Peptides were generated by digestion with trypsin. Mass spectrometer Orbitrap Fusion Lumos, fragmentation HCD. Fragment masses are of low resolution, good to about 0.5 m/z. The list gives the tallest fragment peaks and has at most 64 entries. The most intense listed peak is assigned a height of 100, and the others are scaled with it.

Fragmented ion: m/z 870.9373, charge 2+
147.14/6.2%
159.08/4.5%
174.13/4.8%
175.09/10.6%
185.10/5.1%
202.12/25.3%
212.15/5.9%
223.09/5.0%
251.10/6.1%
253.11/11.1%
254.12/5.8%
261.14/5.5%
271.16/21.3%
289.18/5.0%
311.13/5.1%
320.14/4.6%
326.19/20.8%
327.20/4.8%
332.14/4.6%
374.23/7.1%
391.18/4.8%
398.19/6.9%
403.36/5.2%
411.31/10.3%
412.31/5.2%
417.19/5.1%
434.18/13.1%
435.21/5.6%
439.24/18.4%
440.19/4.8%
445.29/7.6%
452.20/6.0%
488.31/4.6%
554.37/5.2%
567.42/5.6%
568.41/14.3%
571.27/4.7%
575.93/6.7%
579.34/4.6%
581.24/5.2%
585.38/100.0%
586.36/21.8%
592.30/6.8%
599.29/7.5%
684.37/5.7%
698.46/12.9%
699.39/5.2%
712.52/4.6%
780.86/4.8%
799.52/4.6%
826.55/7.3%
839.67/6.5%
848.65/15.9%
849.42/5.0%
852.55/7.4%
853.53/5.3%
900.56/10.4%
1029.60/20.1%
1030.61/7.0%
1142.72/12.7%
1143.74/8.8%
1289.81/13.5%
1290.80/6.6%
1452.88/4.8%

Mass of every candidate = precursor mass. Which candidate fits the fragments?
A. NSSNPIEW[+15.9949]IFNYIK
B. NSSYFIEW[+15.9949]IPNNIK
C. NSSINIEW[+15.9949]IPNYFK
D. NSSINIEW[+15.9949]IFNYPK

Candidate B: NSSYFIEW[+15.9949]IPNNIK. Matching the b and y ions to the spectrum gives 6 for A, 15 for B, 5 for C and 4 for D.

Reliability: high
Assigned peaks: 147.14 y1, 174.13 a2, 185.10 b2-NH3, 202.12 b2, 261.14 a3, 271.16 b3-H2O, 289.18 b3, 374.23 y3, 434.18 b4-H2O, 452.20 b4, 488.31 y4, 567.42 y5-H2O, 568.41 y5-NH3, 571.27 a5, 581.24 b5-H2O, 585.38 y5, 586.36 y5 iso1, 599.29 b5, 684.37 a6, 698.46 y6, 699.39 y6 iso1, 712.52 b6, 900.56 y7, 1029.60 y8, 1030.61 y8 iso1, 1142.72 y9, 1143.74 y9 iso1, 1289.81 y10, 1290.80 y10 iso1, 1452.88 y11